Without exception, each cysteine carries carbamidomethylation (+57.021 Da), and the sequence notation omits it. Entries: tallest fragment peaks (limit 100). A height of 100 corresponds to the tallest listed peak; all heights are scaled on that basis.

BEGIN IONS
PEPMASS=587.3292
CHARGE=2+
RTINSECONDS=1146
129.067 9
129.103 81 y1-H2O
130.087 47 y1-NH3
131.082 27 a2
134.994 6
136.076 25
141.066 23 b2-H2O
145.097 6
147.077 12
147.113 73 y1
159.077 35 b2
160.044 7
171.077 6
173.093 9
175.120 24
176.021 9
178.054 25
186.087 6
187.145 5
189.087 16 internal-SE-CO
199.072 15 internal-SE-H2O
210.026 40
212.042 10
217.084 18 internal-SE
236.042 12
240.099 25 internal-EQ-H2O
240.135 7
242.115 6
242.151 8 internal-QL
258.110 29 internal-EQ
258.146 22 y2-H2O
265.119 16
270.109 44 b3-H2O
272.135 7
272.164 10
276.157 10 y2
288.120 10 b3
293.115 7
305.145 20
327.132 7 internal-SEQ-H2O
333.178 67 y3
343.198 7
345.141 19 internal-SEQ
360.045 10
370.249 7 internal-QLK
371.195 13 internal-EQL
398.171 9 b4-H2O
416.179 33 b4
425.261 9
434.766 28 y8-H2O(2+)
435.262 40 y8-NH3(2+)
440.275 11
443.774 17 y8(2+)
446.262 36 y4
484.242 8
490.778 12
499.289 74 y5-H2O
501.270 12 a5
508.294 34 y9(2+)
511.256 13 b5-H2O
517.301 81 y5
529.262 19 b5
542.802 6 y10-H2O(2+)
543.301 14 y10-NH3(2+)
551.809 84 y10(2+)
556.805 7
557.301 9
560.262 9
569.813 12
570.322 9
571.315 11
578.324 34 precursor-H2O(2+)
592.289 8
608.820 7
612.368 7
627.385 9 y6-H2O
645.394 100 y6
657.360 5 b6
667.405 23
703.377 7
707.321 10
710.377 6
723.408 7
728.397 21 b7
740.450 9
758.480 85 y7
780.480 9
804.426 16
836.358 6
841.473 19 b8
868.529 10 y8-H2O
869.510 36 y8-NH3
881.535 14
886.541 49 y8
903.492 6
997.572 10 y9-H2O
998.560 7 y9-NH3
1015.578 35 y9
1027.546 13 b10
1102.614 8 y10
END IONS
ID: ASEQLKALGEK
Posterior probability: 0.99
Calculated mass: 1172.6401 Da
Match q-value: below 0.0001
Taxon: Bos taurus
Neutral mass: 1172.644 Da
Stretches of unproven order: none

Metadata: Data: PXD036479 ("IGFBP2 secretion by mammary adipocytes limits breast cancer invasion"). The analysed material came from Homo sapiens. Conditions of this sample: material: conditioned medium; extract: GFP-trap immunoprecipitation after DTBP cross-linking. Protease for the digest: trypsin. For these measurements the instrument was Q Exactive HF and fragmentation was done by HCD.